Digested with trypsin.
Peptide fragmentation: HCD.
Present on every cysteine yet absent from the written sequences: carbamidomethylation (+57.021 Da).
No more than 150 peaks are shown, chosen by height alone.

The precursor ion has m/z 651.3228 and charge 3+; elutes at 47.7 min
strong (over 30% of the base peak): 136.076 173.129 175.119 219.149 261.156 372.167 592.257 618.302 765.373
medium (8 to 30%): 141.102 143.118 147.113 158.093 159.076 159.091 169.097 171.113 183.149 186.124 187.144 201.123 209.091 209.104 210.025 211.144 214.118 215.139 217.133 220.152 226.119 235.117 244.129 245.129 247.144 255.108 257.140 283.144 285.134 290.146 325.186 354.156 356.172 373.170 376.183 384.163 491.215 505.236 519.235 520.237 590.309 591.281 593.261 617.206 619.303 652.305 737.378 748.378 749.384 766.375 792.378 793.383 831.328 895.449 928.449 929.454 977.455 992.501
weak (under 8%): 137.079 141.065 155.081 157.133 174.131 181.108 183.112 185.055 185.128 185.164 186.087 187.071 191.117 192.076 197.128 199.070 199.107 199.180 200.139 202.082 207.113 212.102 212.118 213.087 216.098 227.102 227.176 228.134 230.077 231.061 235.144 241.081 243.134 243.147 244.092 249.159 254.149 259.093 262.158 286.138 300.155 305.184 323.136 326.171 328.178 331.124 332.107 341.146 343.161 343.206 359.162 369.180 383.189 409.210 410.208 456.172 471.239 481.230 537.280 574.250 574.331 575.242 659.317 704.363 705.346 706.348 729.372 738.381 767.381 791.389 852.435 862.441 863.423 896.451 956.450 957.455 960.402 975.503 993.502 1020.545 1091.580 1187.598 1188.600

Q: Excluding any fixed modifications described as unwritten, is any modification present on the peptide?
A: Yes, record deamidation on N14.

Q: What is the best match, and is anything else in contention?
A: FVYAHFPINASITN[Deamidated]DNK (0.98)

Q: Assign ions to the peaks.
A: 147.113 y1 +K, 261.156 y2 +N, 376.183 y3 +D, 491.215 y4 +N[Deamidated], 592.257 y5 +T, 705.346 y6 +I, 792.378 y7 +S, 863.423 y8 +A, 977.455 y9 +N, 1187.598 y11 +PI, 247.144 b2 +FV, 410.208 b3 +Y, 618.302 b5 +AH, 765.373 b6 +F, 383.189 b6++, 862.441 b7 +P, 975.503 b8 +I, 243.147 y2-H2O, 244.129 y2-NH3, 359.162 y3-NH3, 574.250 y5-H2O, 575.242 y5-NH3, 659.317 y12-NH3++, 219.149 a2, 590.309 a5, 737.378 a6, 325.186 internal PIN, 332.107 internal TN[Deamidated]D, 356.172 internal AHF, 372.167 internal YAH, 471.239 internal VYAH, 519.235 internal YAHF, 136.076 immonium Y, 137.079 immonium Y isotope, 220.152 a2 isotope, 262.158 y2 isotope, 373.170 internal YAH isotope, 520.237 internal YAHF isotope, 593.261 y5 isotope, 619.303 b5 isotope, 706.348 y6 isotope, 738.381 a6 isotope, 766.375 b6 isotope, 767.381 b6 2nd isotope, 793.383 y7 isotope, 1188.600 y11 isotope